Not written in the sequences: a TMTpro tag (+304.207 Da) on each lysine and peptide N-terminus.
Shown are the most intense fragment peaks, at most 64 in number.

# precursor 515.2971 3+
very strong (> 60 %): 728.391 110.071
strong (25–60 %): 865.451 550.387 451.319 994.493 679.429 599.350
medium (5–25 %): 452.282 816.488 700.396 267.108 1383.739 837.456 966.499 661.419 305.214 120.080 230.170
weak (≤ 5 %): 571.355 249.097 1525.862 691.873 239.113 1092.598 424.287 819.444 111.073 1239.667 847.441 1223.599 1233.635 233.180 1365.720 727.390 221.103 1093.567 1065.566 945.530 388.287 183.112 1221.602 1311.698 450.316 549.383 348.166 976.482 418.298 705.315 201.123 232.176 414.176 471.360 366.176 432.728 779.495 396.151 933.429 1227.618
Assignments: y1 +K = 451.32, y2 +V = 550.39, y3 +E = 679.43, y4 +H = 816.49, y5 +E = 945.53, y6 +F = 1092.60, b1 +F = 452.28, b2 +F = 599.35, b3 +E = 728.39, b4 +H = 865.45, b5 +E = 994.49, b6 +V = 1093.57, y3-H2O = 661.42, b4-H2O = 847.44, b5-H2O = 976.48, a1 = 424.29, a2 = 571.36, a3 = 700.40, a4 = 837.46, a5 = 966.50, a6 = 1065.57, internal EH-CO = 239.11, internal EH-H2O = 249.10, internal EH = 267.11, internal HEV-H2O = 348.17, internal HEV = 366.18, internal EHE = 396.15, internal FEH = 414.18, imm(H) = 110.07, imm(F) = 120.08, whole tag = 305.21, imm(H)+i = 111.07
Possible peptides:
* FFEHEVK | 99%
Mods: only the fixed ones
Theoretical neutral mass: 1542.8692 Da
Precursor error: +0.2 ppm
Cleavages seen: 6 of 6
Protein: V-type proton ATPase subunit d 1 (Atp6v0d1, P51863)
Location: 294-300
Species: Mus musculus
Measured neutral mass: 1542.869 Da
Order not fixed by the main ion series: none

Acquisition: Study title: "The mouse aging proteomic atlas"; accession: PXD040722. The specimen is from Mus musculus. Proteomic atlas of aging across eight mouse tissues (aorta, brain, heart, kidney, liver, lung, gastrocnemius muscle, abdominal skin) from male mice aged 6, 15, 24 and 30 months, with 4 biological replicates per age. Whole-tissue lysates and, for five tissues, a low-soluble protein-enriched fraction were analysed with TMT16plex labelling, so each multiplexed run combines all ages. Conditions of this sample: strain: C57BL/6J; genotype: wild type; mixed in run: ages 6, 15, 24 and 30 months. Protein cleavage by trypsin. What were the spectra measured on? Orbitrap Fusion Lumos.